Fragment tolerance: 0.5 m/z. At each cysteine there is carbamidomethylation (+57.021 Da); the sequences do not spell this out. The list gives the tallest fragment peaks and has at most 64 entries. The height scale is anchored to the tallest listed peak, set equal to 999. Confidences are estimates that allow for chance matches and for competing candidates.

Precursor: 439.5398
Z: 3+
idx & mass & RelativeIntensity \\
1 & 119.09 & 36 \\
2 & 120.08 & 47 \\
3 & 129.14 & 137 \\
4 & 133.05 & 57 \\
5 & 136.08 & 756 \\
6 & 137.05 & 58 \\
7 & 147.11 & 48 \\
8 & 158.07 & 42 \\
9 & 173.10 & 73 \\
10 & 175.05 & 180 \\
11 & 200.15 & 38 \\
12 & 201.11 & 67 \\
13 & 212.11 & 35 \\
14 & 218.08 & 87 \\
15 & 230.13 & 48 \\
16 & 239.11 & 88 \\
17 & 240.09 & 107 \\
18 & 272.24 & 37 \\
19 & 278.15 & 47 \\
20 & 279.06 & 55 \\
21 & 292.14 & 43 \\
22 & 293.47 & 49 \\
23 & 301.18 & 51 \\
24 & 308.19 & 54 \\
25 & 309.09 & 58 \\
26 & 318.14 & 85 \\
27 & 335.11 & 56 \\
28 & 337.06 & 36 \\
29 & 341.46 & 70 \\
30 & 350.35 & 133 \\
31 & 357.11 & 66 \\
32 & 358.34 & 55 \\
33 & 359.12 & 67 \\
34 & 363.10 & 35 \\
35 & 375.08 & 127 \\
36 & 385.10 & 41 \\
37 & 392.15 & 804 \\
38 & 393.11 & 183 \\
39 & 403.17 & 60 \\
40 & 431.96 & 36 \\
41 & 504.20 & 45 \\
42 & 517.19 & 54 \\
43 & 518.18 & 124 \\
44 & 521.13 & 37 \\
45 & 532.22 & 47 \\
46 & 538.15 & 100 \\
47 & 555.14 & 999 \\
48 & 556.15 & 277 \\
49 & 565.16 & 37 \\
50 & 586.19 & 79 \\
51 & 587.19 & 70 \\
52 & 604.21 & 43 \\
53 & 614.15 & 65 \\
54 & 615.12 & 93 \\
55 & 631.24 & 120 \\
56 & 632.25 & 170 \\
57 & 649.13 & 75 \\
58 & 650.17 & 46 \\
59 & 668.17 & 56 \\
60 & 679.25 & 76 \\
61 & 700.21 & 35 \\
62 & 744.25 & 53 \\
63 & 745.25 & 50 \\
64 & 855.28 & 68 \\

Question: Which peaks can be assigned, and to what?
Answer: 555.14 (y4); 392.15 (y3 or a3); 136.08 (imm Y); 556.15 (y4 isotope); 175.05 (y1); 129.14 (b2^2+); 375.08 (y3-NH3); 518.18 (b4-NH3); 631.24 (b5-H2O); 240.09 (b2-NH3); 538.15 (y4-NH3); 239.11 (b2-H2O); 318.14 (y2-NH3); 649.13 (b5); 403.17 (b3-NH3); 668.17 (y5); 335.11 (y2); 517.19 (b4-H2O)

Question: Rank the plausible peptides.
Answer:
  QKYDNIYGCR	99%

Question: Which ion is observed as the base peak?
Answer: For m/z 555.14, the assignment is y4: the last 4 residues (YGCR), charge 1+.

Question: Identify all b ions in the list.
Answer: b2 and b5.

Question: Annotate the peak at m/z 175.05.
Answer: m/z 175.05 represents y1, namely the last residue (R), charge 1+.

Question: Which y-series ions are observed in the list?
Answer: y1, y2, y4 and y5.